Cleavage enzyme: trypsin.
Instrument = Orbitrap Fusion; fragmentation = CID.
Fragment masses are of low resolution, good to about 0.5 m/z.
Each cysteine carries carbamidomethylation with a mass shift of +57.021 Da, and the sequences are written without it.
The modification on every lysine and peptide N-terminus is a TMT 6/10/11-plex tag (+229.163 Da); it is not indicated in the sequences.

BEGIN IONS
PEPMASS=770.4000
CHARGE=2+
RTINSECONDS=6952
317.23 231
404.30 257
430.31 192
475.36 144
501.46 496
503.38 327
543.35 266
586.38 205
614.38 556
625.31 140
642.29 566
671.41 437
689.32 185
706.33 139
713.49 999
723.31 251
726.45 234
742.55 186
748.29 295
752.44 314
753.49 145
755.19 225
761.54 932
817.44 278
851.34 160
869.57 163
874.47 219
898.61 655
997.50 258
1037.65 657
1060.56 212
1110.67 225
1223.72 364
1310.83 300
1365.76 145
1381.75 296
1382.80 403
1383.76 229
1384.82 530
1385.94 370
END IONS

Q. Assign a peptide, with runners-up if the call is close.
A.
#1 SSVWQGWTGFR - 0.99

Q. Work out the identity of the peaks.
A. 317.23: b1; 404.30: b2; 475.36: a3; 503.38: b3; 671.41: b4-H2O; 689.32: b4; 706.33: y6-NH3; 723.31: y6; 761.54: prec-H2O^2; 817.44: b5; 851.34: y7; 874.47: b6; 1037.65: y8; 1060.56: b7; 1223.72: y10; 1365.76: b10

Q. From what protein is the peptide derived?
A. FAD-dependent oxidoreductase (PAPYR_1887, A0ABQ8UW21), residues 205 to 215.

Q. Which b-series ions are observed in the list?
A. b1, b2, b3, b4, b5, b6, b7 and b10.